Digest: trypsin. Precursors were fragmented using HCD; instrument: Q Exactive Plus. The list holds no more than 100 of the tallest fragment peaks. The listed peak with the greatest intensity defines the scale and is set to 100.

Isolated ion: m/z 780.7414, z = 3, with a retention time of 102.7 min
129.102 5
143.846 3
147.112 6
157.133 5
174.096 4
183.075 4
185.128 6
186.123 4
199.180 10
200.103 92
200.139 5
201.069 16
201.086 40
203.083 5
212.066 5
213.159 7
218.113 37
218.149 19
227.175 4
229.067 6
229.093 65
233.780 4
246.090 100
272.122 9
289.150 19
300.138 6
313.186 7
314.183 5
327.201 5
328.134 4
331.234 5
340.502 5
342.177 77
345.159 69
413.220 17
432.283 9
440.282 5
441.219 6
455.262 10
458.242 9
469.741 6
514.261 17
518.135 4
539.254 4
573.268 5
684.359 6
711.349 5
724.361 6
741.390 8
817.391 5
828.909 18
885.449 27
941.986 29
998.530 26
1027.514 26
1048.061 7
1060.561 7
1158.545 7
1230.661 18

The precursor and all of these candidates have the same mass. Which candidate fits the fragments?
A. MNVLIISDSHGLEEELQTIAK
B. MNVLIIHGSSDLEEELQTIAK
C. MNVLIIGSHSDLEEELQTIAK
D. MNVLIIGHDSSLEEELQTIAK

Best fit: A

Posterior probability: 0.99
Labelled peaks: 129.102 [y1-H2O] | 147.112 [y1] | 200.139 [y2-H2O] | 218.149 [y2] | 229.067 [b2-NH3] | 246.090 [b2] | 327.201 [int(NVL)] | 328.134 [b3-NH3] | 331.234 [y3] | 345.159 [b3] | 432.283 [y4] | 441.219 [b4-NH3] | 458.242 [b4] | 684.359 [y12²⁺] | 828.909 [y15²⁺] | 885.449 [y16²⁺] | 941.986 [y17²⁺] | 998.530 [y18²⁺] | 1048.061 [y19²⁺] | 1060.561 [y9] | 1230.661 [y11]